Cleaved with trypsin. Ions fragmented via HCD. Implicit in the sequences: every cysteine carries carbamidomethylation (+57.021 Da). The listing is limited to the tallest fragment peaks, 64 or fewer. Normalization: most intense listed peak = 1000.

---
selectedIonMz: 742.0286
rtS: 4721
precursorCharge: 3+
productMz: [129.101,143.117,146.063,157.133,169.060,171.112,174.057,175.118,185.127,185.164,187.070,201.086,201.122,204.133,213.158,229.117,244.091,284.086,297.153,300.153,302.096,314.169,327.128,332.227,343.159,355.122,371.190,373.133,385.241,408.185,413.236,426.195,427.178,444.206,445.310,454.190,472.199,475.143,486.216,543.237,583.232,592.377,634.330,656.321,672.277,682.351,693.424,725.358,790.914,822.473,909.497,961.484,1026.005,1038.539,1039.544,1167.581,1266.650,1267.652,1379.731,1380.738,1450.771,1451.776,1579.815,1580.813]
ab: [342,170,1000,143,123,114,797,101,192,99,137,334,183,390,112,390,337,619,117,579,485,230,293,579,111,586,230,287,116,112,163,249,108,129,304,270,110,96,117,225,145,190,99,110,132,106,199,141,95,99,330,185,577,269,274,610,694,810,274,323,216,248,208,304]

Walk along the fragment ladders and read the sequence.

A precursor at m/z 742.0286 with charge 3+ means a neutral mass of 2223.064 Da.

With water plus a proton (19.018) as the starting point, the y ladder from the C-terminus reads:
y2 204.133: +185.115 = a gap (could be G + K, in either order)
y3 332.227: +128.094 = K
y4 445.310: +113.083 = L/I
y5 592.377: +147.067 = F
y6 693.424: +101.047 = T
y7 822.473: +129.049 = E
y8 909.497: +87.024 = S
y9 1038.539: +129.042 = E
y10 1167.581: +129.042 = E
y11 1266.650: +99.069 = V
y12 1379.731: +113.081 = L/I
y13 1450.771: +71.040 = A
y14 1579.815: +129.044 = E
Subtracting the last y ion from MH+: 644.26 = an unassigned stretch

b series, read from the N-terminus, beginning at a proton (1.007):
b1 174.057: +173.050 = M with the terminal +42.01
b? 475.143: +301.086 = an unassigned stretch

The complement of y 1579.815 lies 170.12 from b 475.143: a gap (could be A + V, or G + L/I, in either order)

What the steps support is (ac)-M(301.086 Da)(170.12 Da)EALVEESETFLK(185.115 Da); they leave the rest open. Leu and Ile weigh the same, so both are written L.

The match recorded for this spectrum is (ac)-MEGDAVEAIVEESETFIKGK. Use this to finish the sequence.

EGD weighs 301.091, for the gap of 301.086.
AV weighs 170.106, for the gap of 170.12.
GK weighs 185.116, for the gap of 185.115.
Whole peptide: calculated 2223.062 Da, measured 2223.064.

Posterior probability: 0.99
Marked peaks:
129.101  y1-H2O
146.063  a1
174.057  b1
204.133  y2
244.091  int(GDA)
284.086  int(EGD-H2O)
300.153  int(AVE)
302.096  int(EGD)
314.169  int(EAI)
332.227  y3
343.159  int(GDAV)
371.190  int(AVEA)
373.133  int(EGDA)
413.236  int(VEAI)
445.310  y4
475.143  b4
592.377  y5
693.424  y6
822.473  y7
909.497  y8
961.484  y18^2+
1026.005  y19^2+
1038.539  y9
1039.544  y9 iso1
1167.581  y10
1266.650  y11
1267.652  y11 iso1
1379.731  y12
1380.738  y12 iso1
1450.771  y13
1451.776  y13 iso1
1579.815  y14
1580.813  y14 iso1